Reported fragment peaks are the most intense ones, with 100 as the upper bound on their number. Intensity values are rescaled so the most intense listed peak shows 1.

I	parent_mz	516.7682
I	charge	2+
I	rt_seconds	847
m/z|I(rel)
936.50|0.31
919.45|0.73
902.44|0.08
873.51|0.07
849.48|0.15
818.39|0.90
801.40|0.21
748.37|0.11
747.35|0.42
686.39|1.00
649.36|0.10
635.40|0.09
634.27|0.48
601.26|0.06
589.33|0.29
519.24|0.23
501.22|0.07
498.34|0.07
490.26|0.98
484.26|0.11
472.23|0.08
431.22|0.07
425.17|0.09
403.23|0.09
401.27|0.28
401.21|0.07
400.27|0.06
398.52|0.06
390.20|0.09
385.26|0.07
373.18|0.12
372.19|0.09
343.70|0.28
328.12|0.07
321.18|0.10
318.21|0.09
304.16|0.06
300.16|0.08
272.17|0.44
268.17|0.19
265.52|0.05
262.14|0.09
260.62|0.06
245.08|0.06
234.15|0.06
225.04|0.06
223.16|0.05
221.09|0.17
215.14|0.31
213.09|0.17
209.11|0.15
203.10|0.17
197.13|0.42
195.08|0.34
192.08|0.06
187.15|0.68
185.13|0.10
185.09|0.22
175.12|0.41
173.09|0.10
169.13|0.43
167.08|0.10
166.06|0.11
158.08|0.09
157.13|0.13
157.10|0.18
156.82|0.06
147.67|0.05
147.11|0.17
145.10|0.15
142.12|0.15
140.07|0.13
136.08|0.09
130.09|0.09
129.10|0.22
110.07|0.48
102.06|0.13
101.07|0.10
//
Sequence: ITALDEQDK
Estimated confidence: 99%
Modifications: none
Chemical formula: C43H73N11O18
Precursor mass error: +8.1 ppm
Intensity explained: 36%
Backbone bonds with an ion: 8 of 8
Species: Saccharomyces cerevisiae
Neutral mass: 1031.522 Da
Peak assignments: 818.39 [y7+], 919.45 [y8+], 187.15 [a2+], 634.27 [y5+], 197.13 [b2-H2O+], 747.35 [y6+], 215.14 [b2+], 519.24 [y4+], 129.10 [y1-H2O+], 268.17 [b3-H2O+], 147.11 [y1+], 102.06 [immonium E], 373.18 [y3-NH3+], 101.07 [immonium Q], 262.14 [y2+], 130.09 [y1-NH3+], 372.19 [y3-H2O+], 390.20 [y3+], 300.16 [int ALD], 501.22 [y4-H2O+]
Another precursor seems to contribute: ETDPVSVER/2 at m/z 516.26, with 175.12 [y1+], 304.16 [y2+], 403.23 [y3+], 490.26 [y4+], 589.33 [y5+], 686.39 [y6+]

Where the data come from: organism=Saccharomyces cerevisiae. Conditions of this sample: material: mitochondria; genotype: fmp40 deletion; method: Orbitrap Exploris 480, DDA positive mode. The protease here was trypsin. Which fragmentation method? HCD.